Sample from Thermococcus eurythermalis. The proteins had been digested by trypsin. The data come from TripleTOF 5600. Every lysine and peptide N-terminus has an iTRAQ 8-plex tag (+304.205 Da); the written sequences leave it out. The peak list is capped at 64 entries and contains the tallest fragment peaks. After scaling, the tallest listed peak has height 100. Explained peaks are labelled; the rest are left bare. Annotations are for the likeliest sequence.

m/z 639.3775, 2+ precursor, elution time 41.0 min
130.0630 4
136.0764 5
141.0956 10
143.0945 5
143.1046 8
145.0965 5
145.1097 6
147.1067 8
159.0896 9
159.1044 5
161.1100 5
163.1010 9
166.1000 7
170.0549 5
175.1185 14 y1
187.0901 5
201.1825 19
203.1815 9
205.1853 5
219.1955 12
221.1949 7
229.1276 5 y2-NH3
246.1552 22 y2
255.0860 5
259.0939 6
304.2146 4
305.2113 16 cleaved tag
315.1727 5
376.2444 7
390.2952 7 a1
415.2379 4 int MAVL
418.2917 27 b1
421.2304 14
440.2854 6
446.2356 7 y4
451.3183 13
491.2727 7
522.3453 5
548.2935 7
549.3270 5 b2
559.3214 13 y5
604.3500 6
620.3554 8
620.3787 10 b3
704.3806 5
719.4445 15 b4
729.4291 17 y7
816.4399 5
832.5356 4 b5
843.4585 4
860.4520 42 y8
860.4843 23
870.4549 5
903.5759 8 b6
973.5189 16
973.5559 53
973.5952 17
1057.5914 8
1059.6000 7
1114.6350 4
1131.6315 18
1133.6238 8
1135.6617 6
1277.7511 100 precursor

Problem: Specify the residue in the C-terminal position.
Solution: Arginine, R.

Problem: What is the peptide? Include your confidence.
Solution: IMAVLAEAR (0.99)

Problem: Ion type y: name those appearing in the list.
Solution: y1, y2, y4, y5, y7 and y8.

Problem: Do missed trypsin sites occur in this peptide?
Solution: Zero missed sites.